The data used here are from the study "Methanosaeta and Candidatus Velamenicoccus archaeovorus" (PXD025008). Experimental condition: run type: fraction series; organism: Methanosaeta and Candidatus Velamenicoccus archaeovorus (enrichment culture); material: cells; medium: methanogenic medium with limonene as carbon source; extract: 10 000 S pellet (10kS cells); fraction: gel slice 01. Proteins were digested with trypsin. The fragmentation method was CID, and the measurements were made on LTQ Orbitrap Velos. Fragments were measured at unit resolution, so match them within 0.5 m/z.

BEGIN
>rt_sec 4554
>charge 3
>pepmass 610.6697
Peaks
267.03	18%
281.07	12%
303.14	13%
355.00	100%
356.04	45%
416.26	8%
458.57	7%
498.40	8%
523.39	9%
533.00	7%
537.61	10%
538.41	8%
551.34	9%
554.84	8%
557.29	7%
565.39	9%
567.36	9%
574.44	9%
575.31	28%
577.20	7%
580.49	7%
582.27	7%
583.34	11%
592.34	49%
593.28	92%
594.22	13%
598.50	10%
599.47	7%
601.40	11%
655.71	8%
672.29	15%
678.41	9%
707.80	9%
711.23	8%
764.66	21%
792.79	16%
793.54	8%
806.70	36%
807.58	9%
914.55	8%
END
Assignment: FAPSVDIIAMLQQLGAR (90%)
Formula: C82H136N22O23S
Calculated mass: 1828.9869 Da
Error: +0.2 ppm
Bond coverage: 7 of 16
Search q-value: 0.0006
Precursor neutral mass: 1828.987 Da
Peak labels: 303.14 (y3); 416.26 (y4); 672.29 (y6); 458.57 (y8++); 806.70 (y15++); 914.55 (b9); 523.39 (b10++); 707.80 (b13++); 764.66 (b14++); 792.79 (b15++)